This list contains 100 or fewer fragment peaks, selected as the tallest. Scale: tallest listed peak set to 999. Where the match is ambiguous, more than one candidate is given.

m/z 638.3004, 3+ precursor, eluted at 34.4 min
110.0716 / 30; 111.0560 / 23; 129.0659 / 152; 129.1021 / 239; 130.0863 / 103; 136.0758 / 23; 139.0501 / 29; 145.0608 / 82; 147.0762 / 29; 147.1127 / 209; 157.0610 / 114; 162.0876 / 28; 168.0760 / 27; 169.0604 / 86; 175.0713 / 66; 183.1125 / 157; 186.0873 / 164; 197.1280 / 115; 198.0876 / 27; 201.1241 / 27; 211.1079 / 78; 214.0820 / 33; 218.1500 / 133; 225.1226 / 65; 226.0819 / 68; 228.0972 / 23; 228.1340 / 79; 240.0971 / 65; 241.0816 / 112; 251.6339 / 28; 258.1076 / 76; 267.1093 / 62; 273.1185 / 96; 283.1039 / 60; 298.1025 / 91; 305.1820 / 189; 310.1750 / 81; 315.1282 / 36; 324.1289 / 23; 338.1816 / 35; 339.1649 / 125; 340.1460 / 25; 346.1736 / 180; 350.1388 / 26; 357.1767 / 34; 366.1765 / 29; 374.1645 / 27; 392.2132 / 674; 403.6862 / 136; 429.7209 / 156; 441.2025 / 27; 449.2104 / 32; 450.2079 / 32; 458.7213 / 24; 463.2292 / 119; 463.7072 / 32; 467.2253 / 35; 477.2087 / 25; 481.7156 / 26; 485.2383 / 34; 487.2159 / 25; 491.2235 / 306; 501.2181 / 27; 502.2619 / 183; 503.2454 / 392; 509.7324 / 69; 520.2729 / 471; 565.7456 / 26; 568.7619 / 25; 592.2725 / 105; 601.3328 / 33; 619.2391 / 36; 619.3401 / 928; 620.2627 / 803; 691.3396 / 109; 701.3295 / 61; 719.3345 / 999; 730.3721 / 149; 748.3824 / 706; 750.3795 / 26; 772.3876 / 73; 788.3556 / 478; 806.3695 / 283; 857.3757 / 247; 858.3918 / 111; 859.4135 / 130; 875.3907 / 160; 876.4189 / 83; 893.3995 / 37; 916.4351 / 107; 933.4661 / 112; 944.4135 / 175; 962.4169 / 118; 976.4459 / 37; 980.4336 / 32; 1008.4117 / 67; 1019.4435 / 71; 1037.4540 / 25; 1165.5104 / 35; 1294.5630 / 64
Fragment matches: 147.1127 y1 +K, 218.1500 y2 +A, 305.1820 y3 +S, 392.2132 y4 +S, 520.2729 y5 +Q, 619.3401 y6 +V, 310.1750 y6 2+, 748.3824 y7 +E, 933.4661 y9 +GQ, 225.1226 b2 +(pyro)-QI, 491.2235 b4 +EH, 620.2627 b5 +E, 719.3345 b6 +V, 806.3695 b7 +S, 403.6862 b7 2+, 893.3995 b8 +S, 980.4336 b9 +S, 1037.4540 b10 +G, 1165.5104 b11 +Q, 1294.5630 b12 +E, 129.1021 y1-H2O, 130.0863 y1-NH3, 201.1241 y2-NH3, 502.2619 y5-H2O, 503.2454 y5-NH3, 251.6339 y5-H2O 2+, 601.3328 y6-H2O, 730.3721 y7-H2O, 859.4135 y8-NH3, 429.7209 y8-H2O 2+, 916.4351 y9-NH3, 458.7213 y9-NH3 2+, 701.3295 b6-H2O, 788.3556 b7-H2O, 875.3907 b8-H2O, 962.4169 b9-H2O, 481.7156 b9-H2O 2+, 1019.4435 b10-H2O, 197.1280 a2, 463.2292 a4, 592.2725 a5, 691.3396 a6, 145.0608 int(SG), 147.0762 int(SS-CO), 157.0610 int(SS-H2O), 175.0713 int(SS), 186.0873 int(GQ), 228.1340 int(VQ), 240.0971 int(QE-H2O), 258.1076 int(QE), 267.1093 int(EH), 273.1185 int(SGQ), 315.1282 int(GQE), 339.1649 int(QEV-H2O), 357.1767 int(QEV), 366.1765 int(HEV), 374.1645 int(QSSA), 485.2383 int(QEVQ), 110.0716 imm. H
Match: (pyro)-QIEHEVSSSGQEVQSSAK (very strong, 99%)
Formula: C78H125N23O33 | Theoretical neutral mass: 1911.8810 Da | Protein's organism: Homo sapiens | Measured neutral mass: 1911.879 Da

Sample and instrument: Sampled organism(s): Homo sapiens. Method used for fragmentation: HCD.